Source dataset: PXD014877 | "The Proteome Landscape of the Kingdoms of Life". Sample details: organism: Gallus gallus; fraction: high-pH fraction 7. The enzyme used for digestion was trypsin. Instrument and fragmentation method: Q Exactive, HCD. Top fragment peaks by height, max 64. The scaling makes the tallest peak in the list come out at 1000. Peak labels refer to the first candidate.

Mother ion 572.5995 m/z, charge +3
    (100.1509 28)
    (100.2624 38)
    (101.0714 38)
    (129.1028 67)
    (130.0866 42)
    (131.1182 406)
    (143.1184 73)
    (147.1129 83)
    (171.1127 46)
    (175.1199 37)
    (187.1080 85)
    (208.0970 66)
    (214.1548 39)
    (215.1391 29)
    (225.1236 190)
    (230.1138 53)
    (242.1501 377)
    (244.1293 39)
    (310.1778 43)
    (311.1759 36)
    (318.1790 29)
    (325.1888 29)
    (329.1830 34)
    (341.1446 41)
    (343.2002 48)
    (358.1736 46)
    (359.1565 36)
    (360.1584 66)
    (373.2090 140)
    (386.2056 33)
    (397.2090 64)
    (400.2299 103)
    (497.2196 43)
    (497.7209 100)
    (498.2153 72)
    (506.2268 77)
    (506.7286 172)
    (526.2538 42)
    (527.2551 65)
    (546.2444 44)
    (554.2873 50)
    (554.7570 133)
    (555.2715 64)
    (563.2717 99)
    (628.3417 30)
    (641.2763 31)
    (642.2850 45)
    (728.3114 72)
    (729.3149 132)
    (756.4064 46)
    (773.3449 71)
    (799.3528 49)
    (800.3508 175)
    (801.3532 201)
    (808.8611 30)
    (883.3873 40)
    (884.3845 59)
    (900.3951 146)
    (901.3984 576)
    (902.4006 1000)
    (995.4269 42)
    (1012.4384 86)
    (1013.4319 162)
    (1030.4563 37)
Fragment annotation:
129.1028 → y1-18
130.0866 → y1-17
143.1184 → a2
147.1129 → y1
171.1127 → b2
244.1293 → y2-17
318.1790 → y3
386.2056 → b4
728.3114 → b15^2+
773.3449 → y15^2+
800.3508 → y16-17^2+
808.8611 → y16^2+
Plausible peptides:
* VATNSEDHDAASSIGNK, probability 0.90
Elemental formula: C68H110N22O30
Error: +0.5 ppm
Cleavages seen: 6 of 16
Protein: Biorientation of chromosomes in cell division 1 like 1 (BOD1L1, A0A8V0Y0I4)
Order not shown by the fragments: T3-N4, S5-I14
Likely co-fragmented peptide: LQTASDESYK (2+), giving b2 242.1501, y2 310.1778, b3 343.2002, y3 397.2090, y4 526.2538, y5 641.2763, y7 799.3528, y8 900.3951, b9 995.4269